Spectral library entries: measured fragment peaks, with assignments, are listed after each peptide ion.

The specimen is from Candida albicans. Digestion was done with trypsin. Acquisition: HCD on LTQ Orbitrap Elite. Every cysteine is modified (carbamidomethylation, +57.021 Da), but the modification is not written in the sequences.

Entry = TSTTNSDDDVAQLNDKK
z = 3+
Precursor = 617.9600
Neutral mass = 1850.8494
|mass/charge|Height|label|
|:---|:---|:---|
|101.072|1250|imm Q|
|110.072|4700||
|116.072|2811||
|129.103|10000|y1-H2O|
|130.087|4521|y1-NH3|
|136.076|2189||
|143.082|2225||
|147.114|5831|y1|
|161.093|5287|a2|
|166.062|1008||
|171.077|1635|b2-H2O|
|171.113|1157||
|175.121|2340||
|185.093|1584||
|189.088|3270|b2|
|199.108|1279||
|200.104|1025||
|200.140|1215||
|201.124|1047||
|203.104|1058||
|207.114|1009||
|215.140|1494||
|216.099|1101||
|226.120|1580||
|227.104|1268||
|228.135|1047||
|243.137|1021||
|244.130|1102|y4-NH3 2+|
|244.167|1419||
|251.151|2427||
|260.198|3843||
|272.125|1896|b3-H2O|
|275.209|2858|y2|
|288.205|2001||
|449.218|939||
|504.280|1993|y4|
|520.718|5842||
|540.237|980||
|587.301|1085||
|588.277|2983||
|589.268|1009||
|600.334|1062|y5-NH3|
|601.299|1321||
|603.291|2207||
|608.775|1023||
|609.287|2060||
|611.970|1014||
|612.302|1755||
|619.768|3564||
|728.398|1269|y6-NH3|
|731.349|1057|y13 2+|
|731.844|1412|y13 2+ M+1|
|745.425|1876|y6|
|746.419|952||
|771.369|1138||
|788.354|1545||
|816.463|4643|y7|
|848.467|2445||
|852.408|1355||
|877.413|1035||
|897.423|1128||
|915.527|964|y8|
|985.515|1931||
|1347.636|1037|y12|
How sure: very strong, 99%

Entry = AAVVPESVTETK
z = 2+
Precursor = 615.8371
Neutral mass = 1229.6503
|mass/charge|Height|label|
|:---|:---|:---|
|101.072|1376||
|102.056|966|imm E|
|104.054|1016||
|110.072|5109||
|115.087|1018|a2|
|129.103|4072|y1-H2O|
|130.087|1336|y1-NH3|
|136.076|1349||
|141.103|1019||
|143.082|2383|b2|
|147.114|3052|y1|
|157.098|1230||
|159.093|1751||
|171.150|1220||
|173.129|8665||
|175.120|5746||
|185.093|1578||
|187.109|2946||
|197.130|3234||
|199.109|815||
|199.181|3258||
|201.124|4123||
|204.135|781||
|213.160|790||
|215.104|1573||
|216.099|1693||
|227.104|975||
|227.177|2658||
|229.119|2512||
|242.151|10000|b3|
|244.094|1029||
|246.128|775||
|248.162|950|y2|
|271.177|809||
|284.199|967||
|333.193|1263||
|404.232|1003||
|445.729|2163|y8 2+|
|473.240|912||
|478.255|1303|y4|
|587.362|793||
|590.238|851||
|592.313|1462||
|603.332|3444||
|604.315|829||
|618.329|1147||
|640.826|1257||
|661.328|1635||
|664.357|1142|y6|
|709.357|2573||
|746.384|1256||
|773.387|853||
|775.358|2256||
|819.407|1190||
|820.381|975||
|823.911|2330||
|876.424|2178||
|888.421|840||
|890.451|8186|y8|
|907.405|2045||
|930.486|1798||
|989.520|930|y9|
|1007.465|2327||
|1034.504|1333||
How sure: very strong, 99%

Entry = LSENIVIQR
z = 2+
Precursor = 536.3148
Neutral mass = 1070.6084
|mass/charge|Height|label|
|:---|:---|:---|
|101.072|1375|imm Q|
|102.056|2184|imm E|
|110.072|1004||
|120.082|10000||
|129.067|1680||
|129.103|2585||
|130.087|1105||
|136.076|3032||
|147.114|2189||
|162.092|621||
|173.093|705||
|173.130|1300|a2|
|175.120|1729|y1|
|183.114|1068|b2-H2O|
|185.166|902||
|186.125|631||
|187.073|530||
|189.088|472||
|199.182|2073||
|201.089|969||
|201.124|3381|b2|
|207.114|2107||
|213.161|516||
|214.120|476||
|215.140|476||
|217.100|567||
|226.120|486||
|227.177|917||
|228.136|481||
|229.119|1068||
|235.109|660||
|240.099|1044||
|244.167|614||
|249.161|1835||
|258.110|582||
|277.156|858||
|299.063|905||
|303.179|543|y2|
|311.137|818||
|341.152|713||
|341.220|3132||
|402.237|4180||
|416.265|1077|y3|
|444.216|657|b4|
|515.333|2014|y4|
|533.259|608||
|549.306|981||
|628.418|705|y5|
|630.361|1366||
|646.348|1148||
|729.382|1212||
|735.372|1231||
|742.462|1097|y6|
|743.451|1004||
|775.401|585||
|814.484|722||
|816.452|658||
|836.419|948||
|843.423|832||
|846.474|478||
|861.433|627||
|871.508|715|y7|
|923.454|740||
|958.540|1287|y8|
How sure: very strong, 99%

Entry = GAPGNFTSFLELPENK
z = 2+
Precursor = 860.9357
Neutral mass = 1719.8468
|mass/charge|Height|label|
|:---|:---|:---|
|101.072|1622|a2|
|110.072|3442||
|120.082|4517|imm F|
|129.103|3718|y1-H2O|
|130.087|1387|y1-NH3|
|136.076|2017||
|141.103|846|int(AP-CO)|
|147.114|1898|y1|
|155.082|1873|int(PG)|
|169.098|1307|int(AP)|
|175.120|698||
|183.150|1009|int(LP-CO)|
|187.109|682||
|197.130|600||
|199.182|982||
|201.125|1213||
|211.146|1150|int(LP)|
|215.104|703||
|215.139|737||
|216.099|1027||
|226.120|1085|b3|
|227.104|1062|int(PE)|
|227.177|810||
|242.151|995||
|244.130|775|y2-NH3|
|261.158|3896|y2|
|263.104|676||
|269.126|4094|int(PGN)|
|273.136|1047||
|282.183|1154||
|301.131|1721||
|328.189|678||
|341.148|959|int(PEN)|
|380.159|708|b5-NH3|
|388.200|1676||
|390.203|747|y3|
|396.205|717||
|416.195|1378|int(PGNF)|
|470.231|1186|y4-NH3|
|487.254|10000|y4|
|499.229|850||
|517.244|686|int(PGNFT)|
|531.316|763||
|543.259|996||
|569.313|923||
|600.343|1956|y5|
|706.372|1110||
|729.383|1293|y6|
|784.359|668||
|786.344|1008||
|796.906|1481|y14 2+|
|842.469|1014|y7|
|989.529|629|y8|
|993.473|803||
|1007.544|1028||
|1048.441|2856||
|1076.568|1537|y9|
|1161.525|1503||
|1177.617|1781|y10|
|1217.536|668||
|1309.661|1604||
|1324.689|671|y11|
|1330.630|640||
|1495.756|596|y13|
How sure: very strong, 99%

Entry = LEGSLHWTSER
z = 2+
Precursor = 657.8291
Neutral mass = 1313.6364
|mass/charge|Height|label|
|:---|:---|:---|
|101.072|1492||
|102.056|1738|imm E|
|110.072|7908|imm H|
|120.082|2936||
|129.103|5301||
|130.087|2030||
|136.076|2278||
|143.119|1321||
|147.114|4985||
|157.134|1408||
|170.093|2231||
|173.093|1467||
|173.129|1635||
|175.120|5293|y1|
|185.129|2041||
|195.089|970||
|199.182|967||
|215.140|6625|a2|
|218.097|1918||
|218.151|1054||
|227.104|1025||
|239.115|1926||
|243.135|4011|b2|
|244.133|1167||
|244.167|1650||
|246.091|1530||
|251.116|1199||
|251.151|1076|int(LH)|
|258.146|1106|int(GSL)|
|260.198|3185||
|269.126|1036||
|279.111|3070||
|298.214|1463||
|299.173|990||
|300.157|1313|b3|
|338.184|2182|int(SLH)|
|361.246|2694||
|369.179|1508|b4-H2O|
|381.252|4654||
|382.210|1254||
|387.189|1194|b4|
|391.196|1631|y3|
|399.263|3439||
|400.221|1088||
|408.195|4929|y6 2+|
|474.333|1316||
|487.242|1671||
|492.245|5286|y4|
|494.338|1201||
|536.765|3646|y9 2+|
|592.281|1801|y10-H2O 2+|
|601.286|2564|y10 2+|
|609.341|1311|a6|
|637.334|1251|b6|
|659.439|4372||
|660.381|1039||
|678.324|10000|y5|
|815.384|7735|y6|
|878.461|997||
|928.468|1562|y7|
|1072.524|5083|y9|
|1074.570|2417||
|1075.600|1027||
|1201.560|1199|y10|
How sure: very strong, 99%